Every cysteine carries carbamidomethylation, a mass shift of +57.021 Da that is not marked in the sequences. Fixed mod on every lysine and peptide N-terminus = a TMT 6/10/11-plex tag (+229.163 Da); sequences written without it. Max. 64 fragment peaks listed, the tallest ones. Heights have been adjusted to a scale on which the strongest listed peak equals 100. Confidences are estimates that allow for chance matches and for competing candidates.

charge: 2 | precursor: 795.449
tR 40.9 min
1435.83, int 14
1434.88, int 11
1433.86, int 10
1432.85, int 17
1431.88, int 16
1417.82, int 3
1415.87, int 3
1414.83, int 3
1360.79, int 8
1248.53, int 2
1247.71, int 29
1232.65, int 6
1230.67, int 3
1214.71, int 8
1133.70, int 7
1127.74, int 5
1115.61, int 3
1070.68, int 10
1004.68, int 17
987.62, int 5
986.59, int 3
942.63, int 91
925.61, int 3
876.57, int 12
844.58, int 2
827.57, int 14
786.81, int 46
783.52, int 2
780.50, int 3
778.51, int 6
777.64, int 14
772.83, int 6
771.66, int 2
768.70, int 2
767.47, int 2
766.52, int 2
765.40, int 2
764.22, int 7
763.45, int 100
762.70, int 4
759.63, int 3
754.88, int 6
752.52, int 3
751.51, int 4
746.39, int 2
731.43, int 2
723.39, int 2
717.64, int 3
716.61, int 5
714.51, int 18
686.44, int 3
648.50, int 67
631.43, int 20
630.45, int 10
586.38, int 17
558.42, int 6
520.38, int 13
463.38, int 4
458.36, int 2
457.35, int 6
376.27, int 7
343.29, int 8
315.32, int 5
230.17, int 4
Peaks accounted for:
* 376.27 = y1
* 463.38 = y2
* 520.38 = y3
* 648.50 = y4
* 763.45 = y5
* 876.57 = y6
* 1004.68 = y7
* 1133.70 = y8
* 1247.71 = y9
* 343.29 = b1
* 457.35 = b2
* 586.38 = b3
* 714.51 = b4
* 827.57 = b5
* 942.63 = b6
* 1070.68 = b7
* 1127.74 = b8
* 1214.71 = b9
* 630.45 = y4-H2O
* 631.43 = y4-NH3
* 746.39 = y5-NH3
* 986.59 = y7-H2O
* 987.62 = y7-NH3
* 1115.61 = y8-H2O
* 1230.67 = y9-NH3
* 925.61 = b6-NH3
* 315.32 = a1
* 558.42 = a3
* 686.44 = a4
* 786.81 = p-H2O²⁺
* 458.36 = b2 13C
* 1248.53 = y9 13C
Peptide: INEQIDQGSK 0.99
Chemical formula: C62[13C]8H118N16[15N]2O23; Explained intensity: 76%; Protein match: Microtubule-actin cross-linking factor 1, isoforms 6/7 (MACF1, O94854); Protein positions: 44-53; Measured neutral mass: 1588.883 Da; Order not shown by the fragments: none

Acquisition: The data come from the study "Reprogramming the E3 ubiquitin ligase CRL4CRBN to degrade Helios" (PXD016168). This one is from Homo sapiens. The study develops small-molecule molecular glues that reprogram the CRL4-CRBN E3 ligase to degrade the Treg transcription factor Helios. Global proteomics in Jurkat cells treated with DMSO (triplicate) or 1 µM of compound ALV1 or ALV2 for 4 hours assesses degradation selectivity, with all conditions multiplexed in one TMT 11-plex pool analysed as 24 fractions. The sample: run type: fraction series; strain: Jurkat; material: cells; health: T-cell acute lymphoblastic leukemia cell line; time: 4 hours; tmt channels: vehicle (DMSO) x3, ALV1 1 µM, ALV2 1 µM; fraction: 17. enzyme=trypsin. Instrument and fragmentation method: Orbitrap Fusion Lumos, CID. MS2 resolution: low (0.5 m/z tolerance).